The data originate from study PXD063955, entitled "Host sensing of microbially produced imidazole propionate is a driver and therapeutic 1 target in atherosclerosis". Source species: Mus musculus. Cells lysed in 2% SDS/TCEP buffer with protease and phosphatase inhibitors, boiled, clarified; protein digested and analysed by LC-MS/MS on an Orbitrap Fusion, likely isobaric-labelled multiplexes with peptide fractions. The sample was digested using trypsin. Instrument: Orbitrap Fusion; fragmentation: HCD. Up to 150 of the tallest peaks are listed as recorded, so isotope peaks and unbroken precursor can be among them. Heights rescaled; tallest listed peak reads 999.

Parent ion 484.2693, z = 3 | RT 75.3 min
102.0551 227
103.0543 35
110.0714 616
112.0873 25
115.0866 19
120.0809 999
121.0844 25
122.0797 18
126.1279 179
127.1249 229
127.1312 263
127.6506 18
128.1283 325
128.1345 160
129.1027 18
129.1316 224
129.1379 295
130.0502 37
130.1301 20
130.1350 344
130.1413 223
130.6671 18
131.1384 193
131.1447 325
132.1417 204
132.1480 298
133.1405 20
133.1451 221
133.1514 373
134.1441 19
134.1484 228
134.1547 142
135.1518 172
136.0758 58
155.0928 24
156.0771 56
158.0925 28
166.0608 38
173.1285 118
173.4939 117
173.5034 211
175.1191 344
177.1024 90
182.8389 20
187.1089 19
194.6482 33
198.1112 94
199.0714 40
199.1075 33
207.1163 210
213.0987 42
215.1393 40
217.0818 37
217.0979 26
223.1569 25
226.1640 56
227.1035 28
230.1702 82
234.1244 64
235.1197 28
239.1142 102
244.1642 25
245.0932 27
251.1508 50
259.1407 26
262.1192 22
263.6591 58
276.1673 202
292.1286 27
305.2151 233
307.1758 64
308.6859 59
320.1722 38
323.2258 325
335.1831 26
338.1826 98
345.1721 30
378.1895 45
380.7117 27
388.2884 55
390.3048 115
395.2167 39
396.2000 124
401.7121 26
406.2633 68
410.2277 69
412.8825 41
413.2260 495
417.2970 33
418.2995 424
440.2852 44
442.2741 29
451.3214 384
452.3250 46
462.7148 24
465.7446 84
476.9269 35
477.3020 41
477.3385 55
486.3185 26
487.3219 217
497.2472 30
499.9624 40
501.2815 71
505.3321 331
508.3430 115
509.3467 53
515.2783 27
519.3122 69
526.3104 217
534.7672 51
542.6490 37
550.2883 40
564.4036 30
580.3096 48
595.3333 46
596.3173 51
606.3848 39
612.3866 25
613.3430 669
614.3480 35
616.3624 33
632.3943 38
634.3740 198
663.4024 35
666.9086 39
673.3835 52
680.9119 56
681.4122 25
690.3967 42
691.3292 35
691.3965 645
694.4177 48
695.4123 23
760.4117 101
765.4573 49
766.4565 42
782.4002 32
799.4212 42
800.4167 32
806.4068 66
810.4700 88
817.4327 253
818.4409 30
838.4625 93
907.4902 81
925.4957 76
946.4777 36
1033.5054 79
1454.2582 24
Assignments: 120.0809: F immonium | 613.3430: y5 | 691.3965: b4 | 110.0714: H immonium | 413.2260: y3 | 418.2995: b1 | 133.1514: tag reporter | 130.1350: tag reporter | 175.1191: y1 | 505.3321: b2 | 128.1283: tag reporter | 131.1447: tag reporter | 132.1480: tag reporter | 129.1379: tag reporter | 127.1312: tag reporter | 817.4327: y7 | 305.2151: whole tag | 127.1249: tag reporter | 134.1484: tag reporter | 102.0551: E immonium | 129.1316: tag reporter | 130.1413: tag reporter | 133.1451: tag reporter | 526.3104: y4 | 487.3219: b2-H2O | 207.1163: y3++ | 132.1417: tag reporter | 276.1673: y2 | 634.3740: b3 | 131.1384: tag reporter | 126.1279: tag reporter | 135.1518: tag reporter | 128.1345: tag reporter | 134.1547: tag reporter | 396.2000: y3-NH3 | 390.3048: a1 | 239.1142: int(HT) | 760.4117: y6 | 338.1826: int(SIH) | 198.1112: y3-H2O++ | 838.4625: b5 | 810.4700: a5 | 907.4902: b6-H2O | 1033.5054: y9 | 925.4957: b6 | 307.1758: y5++ | 263.6591: y4++ | 477.3385: a2 | 673.3835: b4-H2O | 596.3173: y5-NH3 | 251.1508: int(IH) | 595.3333: y5-H2O | 799.4212: y7-H2O | 199.0714: int(SE-H2O) | 395.2167: y3-H2O | 606.3848: a3 | 320.1722: int(SIH-H2O) | 217.0818: int(SE) | 946.4777: y8 | 614.3480: y5 isotope | 663.4024: a4 | 616.3624: b3-H2O | 818.4409: y7 isotope | 345.1721: y9+++ | 158.0925: y1-NH3 | 292.1286: int(GFS) | 380.7117: y6++ | 259.1407: y2-NH3 | 223.1569: int(IH-CO) | 121.0844: F immonium isotope | 112.0873: R-NH3 immonium | 130.1301: tag reporter | 133.1405: tag reporter | 134.1441: tag reporter
Proposed peptides:
  (tmtpro)-LSEGFSIHTR - 0.99
Calculated monoisotopic mass: 1449.7901 Da
Precursor error: -2.8 ppm
Backbone bonds with an ion: 9 of 9
Source protein: Proteasome subunit beta type-1 (Psmb1, O09061)
Order not shown by the fragments: none